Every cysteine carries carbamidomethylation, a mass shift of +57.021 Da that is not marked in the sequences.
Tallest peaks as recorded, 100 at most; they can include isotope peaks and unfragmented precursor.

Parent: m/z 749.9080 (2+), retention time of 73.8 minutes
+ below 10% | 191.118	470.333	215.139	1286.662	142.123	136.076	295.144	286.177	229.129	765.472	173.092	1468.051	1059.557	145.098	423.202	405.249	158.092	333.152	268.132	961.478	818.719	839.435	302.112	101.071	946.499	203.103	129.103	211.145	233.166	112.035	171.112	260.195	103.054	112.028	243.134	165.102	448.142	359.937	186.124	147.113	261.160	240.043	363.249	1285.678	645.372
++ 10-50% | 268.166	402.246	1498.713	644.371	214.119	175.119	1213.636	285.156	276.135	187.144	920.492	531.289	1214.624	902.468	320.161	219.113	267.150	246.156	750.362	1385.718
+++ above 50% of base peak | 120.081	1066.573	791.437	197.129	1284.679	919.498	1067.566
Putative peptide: ITAFFQFLEGVAR
Confidence: 99%
Chemical formula: C72H107N17O18; Mass error: +2.3 ppm; Explained intensity: 72%; Bond coverage: 11 of 12; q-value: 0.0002; Precursor neutral mass: 1497.801 Da; Residues whose order the peaks leave open: G10-V11
Ions assigned: y1 +R at 175.119; y2 +A at 246.156; y4 +GV at 402.246; y5 +E at 531.289; y6 +L at 644.371; y7 +F at 791.437; y8 +Q at 919.498; y9 +F at 1066.573; y10 +F at 1213.636; y11 +A at 1284.679; y12 +T at 1385.718; b2 +IT at 215.139; b3 +A at 286.177; y1-NH3 at 158.092; y2-NH3 at 229.129; y8-NH3 at 902.468; b2-H2O at 197.129; b3-H2O at 268.166; a2 at 187.144; TA-CO internal at 145.098; VA internal at 171.112; TA internal at 173.092; AF-CO internal at 191.118; AF internal at 219.113; FL-CO internal at 233.166; LE internal at 243.134; FL internal at 261.160; FF-CO internal at 267.150; FQ internal at 276.135; FF internal at 295.144; TAF internal at 320.161; FFQ internal at 423.202; imm Q at 101.071; imm F at 120.081; y6 M+1 at 645.372; y11 M+1 at 1285.678

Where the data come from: Conditions of this sample: organism: Treponema pedis; material: cell pellet. Peptides were generated by digestion with trypsin. Run on Q Exactive.